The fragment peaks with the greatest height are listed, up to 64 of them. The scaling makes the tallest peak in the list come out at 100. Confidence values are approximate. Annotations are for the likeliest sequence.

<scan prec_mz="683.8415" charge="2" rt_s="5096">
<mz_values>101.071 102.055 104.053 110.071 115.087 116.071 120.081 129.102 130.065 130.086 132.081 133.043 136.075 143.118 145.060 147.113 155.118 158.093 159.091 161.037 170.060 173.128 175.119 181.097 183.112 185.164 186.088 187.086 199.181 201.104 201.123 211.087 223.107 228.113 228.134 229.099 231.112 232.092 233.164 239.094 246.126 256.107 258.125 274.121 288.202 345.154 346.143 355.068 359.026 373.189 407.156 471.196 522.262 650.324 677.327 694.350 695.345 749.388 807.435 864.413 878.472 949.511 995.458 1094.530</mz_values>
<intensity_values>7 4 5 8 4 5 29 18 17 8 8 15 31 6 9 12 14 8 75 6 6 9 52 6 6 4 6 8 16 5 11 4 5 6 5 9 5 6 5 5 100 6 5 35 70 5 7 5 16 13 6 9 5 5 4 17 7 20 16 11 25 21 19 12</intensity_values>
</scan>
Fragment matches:
175.12 → y1
288.20 → y2
694.35 → y5
807.44 → y6
878.47 → y7
949.51 → y8
145.06 → b2
232.09 → b3
158.09 → y1-NH3
677.33 → y5-NH3
471.20 → b5-H2O
345.15 → int SWA
407.16 → int YQD
101.07 → Imm-Q
136.08 → Imm-Y
159.09 → Imm-W
Sequence: SGSWAAIYQDIR (0.99)
Calculated monoisotopic mass: 1365.6677 Da | Mass error: +0.5 ppm | Share of listed intensity explained: 40% | Bonds covered: 8 of 11 | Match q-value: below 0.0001 | Species: Homo sapiens | Measured neutral mass: 1365.668 Da | Order not fixed by the main ion series: S1-G2, Y8-D10

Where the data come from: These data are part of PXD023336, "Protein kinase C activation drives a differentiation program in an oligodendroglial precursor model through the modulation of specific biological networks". Sample species: Homo sapiens. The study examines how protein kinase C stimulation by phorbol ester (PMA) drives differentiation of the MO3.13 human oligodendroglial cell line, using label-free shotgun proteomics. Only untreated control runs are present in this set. Recorded for this sample: strain: MO3.13 oligodendroglial cell line; material: cells; treatment: untreated control; medium: DMEM high glucose with 10% FBS. Enzymatic digestion was performed using trypsin. Run on Q Exactive, fragmented with HCD.